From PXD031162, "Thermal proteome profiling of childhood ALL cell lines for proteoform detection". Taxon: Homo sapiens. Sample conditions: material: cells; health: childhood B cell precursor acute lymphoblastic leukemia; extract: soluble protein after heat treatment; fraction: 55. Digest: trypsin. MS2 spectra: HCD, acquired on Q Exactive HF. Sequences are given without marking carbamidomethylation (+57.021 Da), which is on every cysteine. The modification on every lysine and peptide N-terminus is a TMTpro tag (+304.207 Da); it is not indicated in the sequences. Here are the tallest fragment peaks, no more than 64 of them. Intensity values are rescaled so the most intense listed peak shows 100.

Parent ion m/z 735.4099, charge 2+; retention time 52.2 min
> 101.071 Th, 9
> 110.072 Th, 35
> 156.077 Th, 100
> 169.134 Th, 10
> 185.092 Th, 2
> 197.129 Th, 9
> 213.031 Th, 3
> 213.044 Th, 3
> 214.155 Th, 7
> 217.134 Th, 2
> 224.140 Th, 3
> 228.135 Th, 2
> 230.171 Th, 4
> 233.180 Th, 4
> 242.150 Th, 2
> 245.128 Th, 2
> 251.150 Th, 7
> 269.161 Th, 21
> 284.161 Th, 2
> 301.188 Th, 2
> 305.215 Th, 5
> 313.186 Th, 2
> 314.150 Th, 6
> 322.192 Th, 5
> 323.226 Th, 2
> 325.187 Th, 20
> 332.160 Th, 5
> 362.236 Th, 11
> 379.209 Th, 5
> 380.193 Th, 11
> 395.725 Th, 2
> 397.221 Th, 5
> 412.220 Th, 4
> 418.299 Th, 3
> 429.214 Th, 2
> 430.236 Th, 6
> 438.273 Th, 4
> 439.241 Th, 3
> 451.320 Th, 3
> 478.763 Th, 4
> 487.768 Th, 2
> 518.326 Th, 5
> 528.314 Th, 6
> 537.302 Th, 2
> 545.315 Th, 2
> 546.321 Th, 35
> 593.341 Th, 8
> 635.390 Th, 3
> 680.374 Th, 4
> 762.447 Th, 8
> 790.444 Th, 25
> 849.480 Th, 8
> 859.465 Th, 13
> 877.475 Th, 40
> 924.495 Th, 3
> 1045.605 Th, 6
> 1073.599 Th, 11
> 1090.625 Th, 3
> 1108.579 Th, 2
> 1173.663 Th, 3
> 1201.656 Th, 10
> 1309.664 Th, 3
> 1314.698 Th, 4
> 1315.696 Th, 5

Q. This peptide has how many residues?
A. Residues: 11.

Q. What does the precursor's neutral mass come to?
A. Multiplying (m/z − 1.00728) by 2 gives a neutral mass of 1468.805 Da.

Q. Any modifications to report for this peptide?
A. No.

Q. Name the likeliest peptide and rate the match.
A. {"GPSPFSPVQLH": "very high"}

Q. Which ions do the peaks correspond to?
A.
imm(Q) 101.071
imm(H) 110.072
y1 156.077
int. PV-CO 169.134
int. PS 185.092
int. PV 197.129
int. QL-CO 214.155
int. PF-CO 217.134
int. VQ 228.135
int. QL 242.150
int. PF 245.128
y2-H2O 251.150
y2 269.161
int. SPV 284.161
tag ion 305.215
int. SPF-H2O 314.150
int. PVQ 325.187
int. SPF 332.160
b1 362.236
y3-H2O 379.209
y3-NH3 380.193
y3 397.221
int. SPVQ 412.220
int. PSPF 429.214
int. PVQL 438.273
a3 518.326
b3-H2O 528.314
b3 546.321
y5 593.341
y6 680.374
a5 762.447
b5 790.444
a6 849.480
b6-H2O 859.465
b6 877.475
y8 924.495
a8 1045.605
b8 1073.599
y10 1108.579
a9 1173.663
b9 1201.656

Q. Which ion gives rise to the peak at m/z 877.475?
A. It is b6 at m/z 877.475: the first 6 residues (GPSPFS), charge 1+.

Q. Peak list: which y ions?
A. y1, y2, y3, y5, y6, y8 and y10.

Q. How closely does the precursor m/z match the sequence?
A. Error +3.6 ppm vs. calculated m/z 735.4072.

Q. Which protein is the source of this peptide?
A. SWI/SNF-related matrix-associated actin-dependent regulator of chromatin subfamily A member 2 (SMARCA2, P51531), residues 170 to 180.